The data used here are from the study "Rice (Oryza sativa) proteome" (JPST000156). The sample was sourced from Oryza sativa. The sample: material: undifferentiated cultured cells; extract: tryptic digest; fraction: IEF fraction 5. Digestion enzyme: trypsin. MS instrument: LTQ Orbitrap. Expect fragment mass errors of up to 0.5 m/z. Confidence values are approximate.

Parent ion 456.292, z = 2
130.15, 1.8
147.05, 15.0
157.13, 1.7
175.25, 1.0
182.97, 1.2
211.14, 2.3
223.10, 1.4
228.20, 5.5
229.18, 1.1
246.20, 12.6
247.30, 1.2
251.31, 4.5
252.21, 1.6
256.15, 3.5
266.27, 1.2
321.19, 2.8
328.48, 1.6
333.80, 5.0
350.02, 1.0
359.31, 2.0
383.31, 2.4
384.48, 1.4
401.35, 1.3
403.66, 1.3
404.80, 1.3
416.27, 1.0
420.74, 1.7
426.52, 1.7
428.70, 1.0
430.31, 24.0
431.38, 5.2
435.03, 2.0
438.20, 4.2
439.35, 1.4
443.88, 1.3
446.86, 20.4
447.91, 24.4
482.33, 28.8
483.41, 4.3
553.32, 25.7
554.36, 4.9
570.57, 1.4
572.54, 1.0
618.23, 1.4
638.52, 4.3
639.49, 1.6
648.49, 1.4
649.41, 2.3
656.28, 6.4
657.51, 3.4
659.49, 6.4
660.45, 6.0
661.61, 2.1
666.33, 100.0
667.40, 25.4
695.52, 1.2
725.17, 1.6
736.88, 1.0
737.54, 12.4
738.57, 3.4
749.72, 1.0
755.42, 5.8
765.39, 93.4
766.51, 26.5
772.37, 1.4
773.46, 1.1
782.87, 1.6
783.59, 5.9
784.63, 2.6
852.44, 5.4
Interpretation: RVPEALVK (prob. 99%)
Theoretical neutral mass: 910.5600 Da
Intensity explained: 69%
Cleavages seen: 6 of 7
Source protein: Os01g0876900 protein (Os01g0876900, Q8L4C2)
Location: 76-83
Observed mass: 910.569 Da
Residues the ladder does not order: P3-E4
Peak identities: {"666.33": "b6", "765.39": "b7", "482.33": "b4", "766.51": "b7 M+1", "553.32": "b5", "667.40": "b6 M+1", "430.31": "y4", "147.05": "y1", "246.20": "y2", "656.28": "y6", "755.42": "y7", "431.38": "y4 M+1", "554.36": "b5 M+1", "483.41": "b4 M+1", "256.15": "b2", "649.41": "b6-NH3"}